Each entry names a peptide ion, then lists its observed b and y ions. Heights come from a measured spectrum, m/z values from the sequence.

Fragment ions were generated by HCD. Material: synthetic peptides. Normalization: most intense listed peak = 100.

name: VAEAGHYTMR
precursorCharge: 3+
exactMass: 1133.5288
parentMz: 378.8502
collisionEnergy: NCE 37
#Ion m/z|intensity|Annotation
570.270|100|y4
175.119|65|y1
407.207|46|y3
354.168|34|y5++
764.351|26|y6
835.388|25|y7
707.329|14|y5
382.679|12|y6++
306.159|12|y2
171.113|11|b2
418.198|7|y7++
964.431|2|y8
518.237|1|y9++
300.155|1|b3

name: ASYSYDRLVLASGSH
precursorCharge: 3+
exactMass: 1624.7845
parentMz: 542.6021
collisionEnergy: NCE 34
#Ion m/z|intensity|Annotation
156.077|100|y1
652.833|37|y12++
387.162|22|y4
458.199|21|y5
734.365|18|y13++
243.109|16|y2
571.283|16|y6
159.076|14|b2
609.317|13|y11++
300.130|11|y3
777.881|6|y14++
527.786|6|y10++
470.272|6|y9++
956.447|5|b8
843.363|4|b7
670.352|3|y7
1055.516|2|b9
422.185|1|b7++
322.140|1|b3

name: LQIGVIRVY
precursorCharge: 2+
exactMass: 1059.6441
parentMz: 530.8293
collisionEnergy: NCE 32
#Ion m/z|intensity|Annotation
819.509|100|y7
706.425|69|y6
242.150|60|b2
550.335|15|y4
649.403|6|y5
437.251|5|y3
355.234|3|b3
947.567|3|y8
780.509|1|b7
182.081|1|y1
281.150|1|y2
412.255|1|b4
410.258|1|y7++
390.758|1|b7++
879.577|1|b8
325.205|1|y5++
474.287|1|y8++
353.716|1|y6++

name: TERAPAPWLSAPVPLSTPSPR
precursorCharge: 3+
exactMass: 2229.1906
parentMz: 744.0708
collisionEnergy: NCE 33
#Ion m/z|intensity|Annotation
1050.594|100|y10
854.473|77|y8
626.326|41|b6
427.740|27|y8++
909.458|26|b8
362.193|21|b7++
1180.611|18|b11
644.336|17|y6
455.233|14|b8++
1208.663|14|y12
511.775|12|b9++
175.119|11|y1
555.289|10|b5
555.291|10|b10++
456.257|9|y4
1022.542|9|b9
757.420|8|y7
953.541|7|y9
557.304|5|y5
1109.574|5|b10
1121.631|5|y11
1376.732|4|b13
837.454|4|b16++
458.236|3|b4
723.378|3|b7
590.809|2|b11++
387.199|2|b3
922.507|2|y18++
1321.747|2|y13
313.666|2|b6++
272.172|2|y2
639.336|2|b12++
180.106|1|y3++

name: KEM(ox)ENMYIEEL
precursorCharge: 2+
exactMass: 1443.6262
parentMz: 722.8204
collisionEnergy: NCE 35
#Ion m/z|intensity|Annotation
779.306|100|b6
942.370|91|b7
132.102|81|y1
1055.454|37|b8
648.266|32|b5
390.187|17|y3
261.145|14|y2
1184.496|13|b9
324.637|9|b5++
534.223|5|b4

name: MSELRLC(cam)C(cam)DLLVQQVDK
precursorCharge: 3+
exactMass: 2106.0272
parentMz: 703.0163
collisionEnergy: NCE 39
#Ion m/z|intensity|Annotation
1165.480|100|b9
147.113|96|y1
262.140|76|y2
617.325|62|y5
716.394|61|y6
361.208|37|y3
489.267|32|y4
829.478|29|y7
890.422|27|b7
219.080|24|b2
1278.564|20|b10
348.122|10|b3
730.392|10|b6

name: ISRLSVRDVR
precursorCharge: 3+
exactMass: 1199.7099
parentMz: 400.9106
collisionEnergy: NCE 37
#Ion m/z|intensity|Annotation
274.187|100|y2
175.119|26|y1
464.272|15|b8++
544.320|13|y9++
389.214|6|y3
545.315|6|y4
357.224|5|b3
406.759|5|b7++
557.341|5|b5
422.754|4|y7++
201.123|4|b2
322.696|2|y5++
366.212|1|y6++
273.161|1|y4++
470.309|1|b4

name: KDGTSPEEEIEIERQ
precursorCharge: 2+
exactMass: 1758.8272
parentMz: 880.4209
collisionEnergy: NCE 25
#Ion m/z|intensity|Annotation
1271.611|100|y10
816.373|72|y14++
807.386|58|b14++
489.230|47|b5
244.129|39|b2
674.347|33|y5
545.304|31|y4
1358.643|29|y11
916.473|29|y7
303.178|27|y2
787.431|23|y6
636.309|22|y10++
432.220|22|y3
1045.516|21|y8
844.368|19|b8
402.198|17|b4
973.411|17|b9
715.326|14|b7
1215.538|14|b11
1086.495|12|b10
1516.713|12|y13
1174.559|10|y9
679.825|8|y11++
1457.664|8|b13
1328.622|7|b12
147.076|6|y1
758.860|6|y13++
1631.740|5|y14
301.151|5|b3

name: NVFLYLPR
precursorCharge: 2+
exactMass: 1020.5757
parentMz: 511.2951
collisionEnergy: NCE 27
#Ion m/z|intensity|Annotation
808.472|100|y6
214.119|37|b2
548.319|36|y4
661.403|32|y5
361.187|19|b3
385.256|8|y3
272.172|6|y2
404.739|2|y6++
474.271|2|b4
175.119|1|y1
637.334|1|b5
331.205|1|y5++
907.540|1|y7
750.419|1|b6
454.274|1|y7++
274.663|1|y4++

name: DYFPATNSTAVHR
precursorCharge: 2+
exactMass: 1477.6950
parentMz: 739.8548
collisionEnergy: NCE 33
#Ion m/z|intensity|Annotation
1053.544|100|y10
527.275|62|y10++
279.098|48|b2
885.454|33|y8
956.491|24|y9
784.406|21|y7
600.810|17|y11++
670.363|16|y6
175.119|15|y1
312.178|11|y2
583.331|9|y5
482.283|7|y4
443.230|6|y8++
411.246|6|y3
426.166|5|b3
1200.612|4|y11
478.749|4|y9++
523.219|2|b4
392.707|1|y7++
695.304|1|b6
594.256|1|b5
335.685|1|y6++

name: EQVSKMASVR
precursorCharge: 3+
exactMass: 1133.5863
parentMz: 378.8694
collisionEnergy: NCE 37
#Ion m/z|intensity|Annotation
175.119|100|y1
563.297|100|y5
432.257|74|y4
361.219|33|y3
778.424|16|y7
691.392|12|y6
274.187|10|y2
346.200|5|y6++
389.716|4|y7++
258.108|4|b2